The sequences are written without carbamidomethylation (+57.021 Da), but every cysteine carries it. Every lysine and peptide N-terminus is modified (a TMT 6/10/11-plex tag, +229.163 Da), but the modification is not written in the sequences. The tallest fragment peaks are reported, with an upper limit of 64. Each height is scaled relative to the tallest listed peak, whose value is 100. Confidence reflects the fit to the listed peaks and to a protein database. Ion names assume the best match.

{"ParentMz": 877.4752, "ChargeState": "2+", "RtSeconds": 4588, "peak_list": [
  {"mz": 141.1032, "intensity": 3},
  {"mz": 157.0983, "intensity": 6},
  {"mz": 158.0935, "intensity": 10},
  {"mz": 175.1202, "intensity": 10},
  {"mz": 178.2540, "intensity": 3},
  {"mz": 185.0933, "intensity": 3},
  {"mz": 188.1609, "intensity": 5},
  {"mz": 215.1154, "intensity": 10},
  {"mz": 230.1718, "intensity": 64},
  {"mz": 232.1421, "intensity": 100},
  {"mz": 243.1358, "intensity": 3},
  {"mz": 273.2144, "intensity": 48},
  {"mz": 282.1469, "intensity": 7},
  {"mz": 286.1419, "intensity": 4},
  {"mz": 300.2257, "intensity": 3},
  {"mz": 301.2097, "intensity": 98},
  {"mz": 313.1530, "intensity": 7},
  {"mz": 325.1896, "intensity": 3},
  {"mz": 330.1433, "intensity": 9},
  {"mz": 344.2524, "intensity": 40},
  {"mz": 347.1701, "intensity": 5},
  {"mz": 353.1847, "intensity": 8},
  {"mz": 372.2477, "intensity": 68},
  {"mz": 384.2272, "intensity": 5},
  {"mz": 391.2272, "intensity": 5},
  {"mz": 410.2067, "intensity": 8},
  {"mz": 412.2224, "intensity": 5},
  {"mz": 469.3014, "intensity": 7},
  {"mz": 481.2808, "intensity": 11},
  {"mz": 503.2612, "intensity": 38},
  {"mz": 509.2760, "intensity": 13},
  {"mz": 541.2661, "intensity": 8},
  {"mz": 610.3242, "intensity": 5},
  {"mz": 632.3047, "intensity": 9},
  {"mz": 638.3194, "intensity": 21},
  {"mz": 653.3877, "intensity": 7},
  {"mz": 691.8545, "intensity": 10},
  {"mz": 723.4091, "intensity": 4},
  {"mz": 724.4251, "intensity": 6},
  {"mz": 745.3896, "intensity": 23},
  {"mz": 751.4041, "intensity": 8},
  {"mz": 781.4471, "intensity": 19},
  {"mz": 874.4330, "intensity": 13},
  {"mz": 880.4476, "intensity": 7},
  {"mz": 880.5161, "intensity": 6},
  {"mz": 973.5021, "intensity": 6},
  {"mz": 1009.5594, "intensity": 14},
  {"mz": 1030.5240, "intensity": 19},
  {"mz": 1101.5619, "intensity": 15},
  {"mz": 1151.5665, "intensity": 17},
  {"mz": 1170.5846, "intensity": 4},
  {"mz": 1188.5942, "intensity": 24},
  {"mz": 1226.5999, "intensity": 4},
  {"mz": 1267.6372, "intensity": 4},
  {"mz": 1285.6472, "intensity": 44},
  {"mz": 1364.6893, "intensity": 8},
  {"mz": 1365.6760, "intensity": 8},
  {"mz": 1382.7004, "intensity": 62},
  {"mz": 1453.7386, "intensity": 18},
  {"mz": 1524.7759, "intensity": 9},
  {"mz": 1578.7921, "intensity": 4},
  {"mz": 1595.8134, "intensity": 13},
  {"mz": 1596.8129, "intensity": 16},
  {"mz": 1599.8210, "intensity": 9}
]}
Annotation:
mz,ion
175.1202,y1+ +R
232.1421,y2+ +G
347.1701,y3+ +D
503.2612,y5+ +GV
632.3047,y6+ +E
745.3896,y7+ +I
874.4330,y8+ +E
973.5021,y9+ +V
1030.5240,y10+ +G
1101.5619,y11+ +A
1188.5942,y12+ +S
1285.6472,y13+ +P
1382.7004,y14+ +P
691.8545,y14++
1453.7386,y15+ +A
301.2097,b1+ +A
372.2477,b2+ +A
469.3014,b3+ +P
653.3877,b5+ +PS
724.4251,b6+ +A
781.4471,b7+ +G
880.5161,b8+ +V
1009.5594,b9+ +E
158.0935,y1-NH3+
215.1154,y2-NH3+
330.1433,y3-NH3+
1170.5846,y12-H2O+
1267.6372,y13-H2O+
1364.6893,y14-H2O+
1365.6760,y14-NH3+
273.2144,a1+
344.2524,a2+
157.0983,int GV
185.0933,int PS
243.1358,int EI
282.1469,int PPS
286.1419,int GVE
313.1530,int PSAG
353.1847,int APPS
410.2067,int PPSAG
412.2224,int PSAGV
509.2760,int PPSAGV
541.2661,int PSAGVE
230.1718,cleaved tag
Best match: AAPPSAGVEIEGVDGR, 99%
Modified residues: only the fixed ones
Calculated monoisotopic mass: 1752.9209 Da
Mass error: +8.5 ppm
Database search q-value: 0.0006
From protein: Flagellar hook protein FlgE (Dhaf_4124, B8FTP1)
Observed mass: 1752.936 Da
Specificity: one end was not made by the enzyme
Residues the ladder does not order: G12-V13

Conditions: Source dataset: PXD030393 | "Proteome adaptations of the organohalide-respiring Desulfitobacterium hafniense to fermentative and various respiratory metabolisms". The sample comes from Desulfitobacterium hafniense DCB-2. Recorded for this sample: strain: DCB-2; material: cells; extract: OFF-Gel peptide fraction; fraction: 01. Cleavage enzyme: trypsin. Instrument: Orbitrap Fusion Lumos; fragmentation: HCD.